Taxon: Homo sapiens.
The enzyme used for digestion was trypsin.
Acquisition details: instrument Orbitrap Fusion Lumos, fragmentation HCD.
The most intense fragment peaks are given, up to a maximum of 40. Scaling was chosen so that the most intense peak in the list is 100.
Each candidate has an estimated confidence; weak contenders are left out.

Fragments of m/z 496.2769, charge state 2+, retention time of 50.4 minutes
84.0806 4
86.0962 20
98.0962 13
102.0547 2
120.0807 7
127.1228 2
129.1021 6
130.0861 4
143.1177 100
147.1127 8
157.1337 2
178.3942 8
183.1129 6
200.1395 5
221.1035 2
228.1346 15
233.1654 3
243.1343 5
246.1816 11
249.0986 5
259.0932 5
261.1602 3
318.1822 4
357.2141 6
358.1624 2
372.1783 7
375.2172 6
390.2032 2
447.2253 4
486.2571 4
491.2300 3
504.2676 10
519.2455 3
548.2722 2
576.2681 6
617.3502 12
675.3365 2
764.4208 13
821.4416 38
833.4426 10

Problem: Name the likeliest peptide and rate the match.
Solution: [Carbamidomethyl]-IGFIEEVK (highly likely, 85%); or anything else (less likely, 15%)

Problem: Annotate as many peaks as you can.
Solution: [(84.0806, "immonium K-NH3"), (86.0962, "immonium L/I"), (102.0547, "immonium E"), (120.0807, "immonium F"), (129.1021, "y1-H2O"), (130.0861, "y1-NH3"), (143.1177, "a1"), (147.1127, "y1"), (200.1395, "a2"), (228.1346, "b2"), (233.1654, "FI-CO internal"), (243.1343, "IE internal"), (246.1816, "y2"), (259.0932, "EE internal"), (261.1602, "FI internal"), (318.1822, "GFI internal"), (357.2141, "y3-H2O"), (358.1624, "EEV internal"), (372.1783, "IEE internal"), (390.2032, "FIE internal"), (447.2253, "GFIE internal"), (486.2571, "y4-H2O"), (504.2676, "y4"), (519.2455, "FIEE internal"), (617.3502, "y5"), (764.4208, "y6"), (821.4416, "y7")]